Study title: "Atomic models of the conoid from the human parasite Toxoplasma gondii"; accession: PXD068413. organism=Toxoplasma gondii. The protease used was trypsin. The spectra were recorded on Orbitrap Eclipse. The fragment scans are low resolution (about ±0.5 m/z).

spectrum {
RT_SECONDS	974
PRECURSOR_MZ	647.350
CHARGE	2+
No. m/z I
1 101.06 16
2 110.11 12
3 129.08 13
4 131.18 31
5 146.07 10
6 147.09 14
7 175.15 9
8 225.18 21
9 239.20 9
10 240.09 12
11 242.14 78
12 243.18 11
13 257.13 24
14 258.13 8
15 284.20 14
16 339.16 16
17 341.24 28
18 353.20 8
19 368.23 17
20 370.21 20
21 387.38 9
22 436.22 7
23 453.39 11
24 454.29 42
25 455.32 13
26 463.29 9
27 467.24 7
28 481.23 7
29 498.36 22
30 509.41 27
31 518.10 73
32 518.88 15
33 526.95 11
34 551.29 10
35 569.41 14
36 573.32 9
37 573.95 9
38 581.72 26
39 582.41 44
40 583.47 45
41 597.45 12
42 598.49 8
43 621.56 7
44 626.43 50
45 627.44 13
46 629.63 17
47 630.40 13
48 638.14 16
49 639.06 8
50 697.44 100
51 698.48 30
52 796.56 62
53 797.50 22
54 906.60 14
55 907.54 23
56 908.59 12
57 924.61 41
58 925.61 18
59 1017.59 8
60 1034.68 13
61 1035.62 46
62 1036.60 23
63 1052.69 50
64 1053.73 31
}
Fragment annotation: 147.09 -> y1 +K, 284.20 -> y2 +H, 341.24 -> y3 +G, 454.29 -> y4 +I, 569.41 -> y5 +D, 626.43 -> y6 +G, 697.44 -> y7 +A, 796.56 -> y8 +V, 924.61 -> y9 +Q, 1052.69 -> y10 +Q, 526.95 -> y10^2, 242.14 -> b2 +LQ, 370.21 -> b3 +Q, 498.36 -> b4 +Q, 597.45 -> b5 +V, 129.08 -> y1-18, 436.22 -> y4-18, 906.60 -> y9-18, 907.54 -> y9-17, 1035.62 -> y10-17, 225.18 -> b2-17, 353.20 -> b3-17, 481.23 -> b4-17, 110.11 -> imm H, 455.32 -> y4 M+1, 627.44 -> y6 M+1, 698.48 -> y7 M+1, 797.50 -> y8 M+1, 908.59 -> y9-17 M+1, 925.61 -> y9 M+1, 1036.60 -> y10-17 M+1, 1053.73 -> y10 M+1
Possible sequences:
* LQQQVAGDIGHK | confident
Mods: none
Elemental formula: C55H92N18O18
Monoisotopic mass: 1292.6837 Da
Intensity explained: 61%
Cleavages seen: 10 of 11
Protein's organism: Toxoplasma gondii
Observed mass: 1292.685 Da
Residues whose order the peaks leave open: L1-Q2